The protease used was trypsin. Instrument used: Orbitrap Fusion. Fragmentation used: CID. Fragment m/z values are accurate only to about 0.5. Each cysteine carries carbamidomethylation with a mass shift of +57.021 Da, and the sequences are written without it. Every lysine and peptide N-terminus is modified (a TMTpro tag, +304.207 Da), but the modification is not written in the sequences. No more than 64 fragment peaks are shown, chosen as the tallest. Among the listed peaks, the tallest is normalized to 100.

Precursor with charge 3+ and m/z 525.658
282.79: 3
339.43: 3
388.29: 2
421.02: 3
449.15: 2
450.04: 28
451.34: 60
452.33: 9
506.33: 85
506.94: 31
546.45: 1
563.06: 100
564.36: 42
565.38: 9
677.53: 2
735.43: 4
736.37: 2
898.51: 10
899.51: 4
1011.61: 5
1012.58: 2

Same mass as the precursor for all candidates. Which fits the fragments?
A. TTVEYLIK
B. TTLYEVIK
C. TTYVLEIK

Best fit: A
Per candidate, the matched b and y ions number 10 for A, 5 for B and 5 for C.

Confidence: confident
Labelled peaks: {"282.79": "y2++", "339.43": "y3++", "421.02": "y4++", "450.04": "b5++", "451.34": "y1", "452.33": "y1 13C", "506.33": "b6++", "546.45": "y2-H2O", "563.06": "b7++", "564.36": "y2", "565.38": "y2 13C", "677.53": "y3", "735.43": "b4", "736.37": "b4 13C", "898.51": "b5", "899.51": "b5 13C", "1011.61": "b6", "1012.58": "b6 13C"}